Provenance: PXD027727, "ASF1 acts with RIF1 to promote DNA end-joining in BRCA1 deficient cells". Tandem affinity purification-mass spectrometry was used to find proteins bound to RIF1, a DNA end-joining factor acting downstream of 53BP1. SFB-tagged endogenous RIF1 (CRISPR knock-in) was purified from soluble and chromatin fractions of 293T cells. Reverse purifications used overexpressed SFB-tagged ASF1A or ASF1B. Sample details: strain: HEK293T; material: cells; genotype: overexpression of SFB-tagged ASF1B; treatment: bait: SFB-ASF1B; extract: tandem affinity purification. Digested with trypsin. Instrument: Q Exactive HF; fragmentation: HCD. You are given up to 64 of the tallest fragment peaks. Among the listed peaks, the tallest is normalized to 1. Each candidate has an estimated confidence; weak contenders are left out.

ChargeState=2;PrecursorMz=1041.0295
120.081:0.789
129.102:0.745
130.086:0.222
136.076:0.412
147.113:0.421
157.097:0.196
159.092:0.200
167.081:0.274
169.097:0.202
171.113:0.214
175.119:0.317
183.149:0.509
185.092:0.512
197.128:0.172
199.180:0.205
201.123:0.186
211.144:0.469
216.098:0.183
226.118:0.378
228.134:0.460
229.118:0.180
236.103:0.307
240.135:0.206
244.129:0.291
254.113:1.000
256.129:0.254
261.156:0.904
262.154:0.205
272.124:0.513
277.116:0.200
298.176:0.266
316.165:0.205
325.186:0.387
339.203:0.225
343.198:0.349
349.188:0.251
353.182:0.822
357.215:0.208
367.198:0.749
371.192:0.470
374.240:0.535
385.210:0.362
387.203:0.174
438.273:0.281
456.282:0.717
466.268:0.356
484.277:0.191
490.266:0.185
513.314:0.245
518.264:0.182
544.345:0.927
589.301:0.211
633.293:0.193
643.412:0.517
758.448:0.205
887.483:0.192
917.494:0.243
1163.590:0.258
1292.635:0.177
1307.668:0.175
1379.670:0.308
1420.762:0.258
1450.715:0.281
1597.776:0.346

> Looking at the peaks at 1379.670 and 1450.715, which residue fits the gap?
Gap 71.045: alanine (A), residue mass 71.037.

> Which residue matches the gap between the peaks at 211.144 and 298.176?
Gap of 87.032 observed, consistent with residue mass 87.032 for serine (S).

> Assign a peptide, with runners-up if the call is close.
LPSSVFASEFEEDVGLLNK
Confidence in the match: 0.99

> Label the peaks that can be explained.
254.113	internal-PSS-H2O
544.345	y5
261.156	y2
120.081	imm. F
367.198	b4-H2O
129.102	y1-H2O
456.282	a5
374.240	y3
643.412	y6
272.124	internal-PSS
185.092	internal-PS
183.149	a2
371.192	internal-PSSV
211.144	b2
228.134	internal-LN
147.113	y1
385.210	b4
466.268	b5-H2O
1597.776	y14
1379.670	y12
244.129	y2-NH3
1450.715	y13
167.081	internal-PS-H2O
298.176	b3
1163.590	y10
130.086	y1-NH3
171.113	internal-GL
589.301	internal-PSSVFA
357.215	y3-NH3
758.448	y7
277.116	internal-EF
157.097	internal-VG
887.483	y8
484.277	b5
518.264	internal-PSSVF
1292.635	y11

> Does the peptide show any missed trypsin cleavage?
None present.

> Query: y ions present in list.
y1, y2, y3, y5, y6, y7, y8, y10, y11, y12, y13 and y14.

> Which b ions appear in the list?
b2, b3, b4 and b5.